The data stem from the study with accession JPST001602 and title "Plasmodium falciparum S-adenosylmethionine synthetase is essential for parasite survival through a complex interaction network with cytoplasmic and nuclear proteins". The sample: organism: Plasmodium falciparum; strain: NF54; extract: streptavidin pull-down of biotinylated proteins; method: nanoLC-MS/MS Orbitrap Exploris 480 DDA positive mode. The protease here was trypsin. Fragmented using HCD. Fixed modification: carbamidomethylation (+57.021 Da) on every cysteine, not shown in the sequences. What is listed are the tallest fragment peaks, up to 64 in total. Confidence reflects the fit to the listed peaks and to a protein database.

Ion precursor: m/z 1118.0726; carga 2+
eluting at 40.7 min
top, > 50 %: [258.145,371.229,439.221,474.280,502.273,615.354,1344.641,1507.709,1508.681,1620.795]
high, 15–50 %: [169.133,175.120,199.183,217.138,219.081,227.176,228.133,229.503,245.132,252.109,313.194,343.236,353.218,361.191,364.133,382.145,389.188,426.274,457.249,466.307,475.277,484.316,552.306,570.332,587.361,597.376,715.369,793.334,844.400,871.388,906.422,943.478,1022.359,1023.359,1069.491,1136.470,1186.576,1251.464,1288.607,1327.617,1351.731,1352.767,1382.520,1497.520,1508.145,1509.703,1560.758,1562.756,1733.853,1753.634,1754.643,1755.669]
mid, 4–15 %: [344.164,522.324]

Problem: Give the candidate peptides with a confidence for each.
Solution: LMSGLIIYGTNEVEYIYEK (confidence 99%)

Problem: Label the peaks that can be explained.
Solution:
y12	1507.709
SGLI internal	371.229
y11	1344.641
y2-H2O	258.145
b5	502.273
y13	1620.795
a5	474.280
y3	439.221
b6	615.354
y5	715.369
b4	389.188
y6	844.400
a2	217.138
y14	1733.853
a6	587.361
a4	361.191
y4	552.306
y7	943.478
y11-NH3	1327.617
b2	245.132
y9	1186.576

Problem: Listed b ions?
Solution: b2, b4, b5 and b6.

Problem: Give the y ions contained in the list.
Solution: y3, y4, y5, y6, y7, y9, y11, y12, y13 and y14.

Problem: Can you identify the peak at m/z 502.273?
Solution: m/z 502.273 is identified as b5, representing the first 5 residues (LMSGL), charge 1+.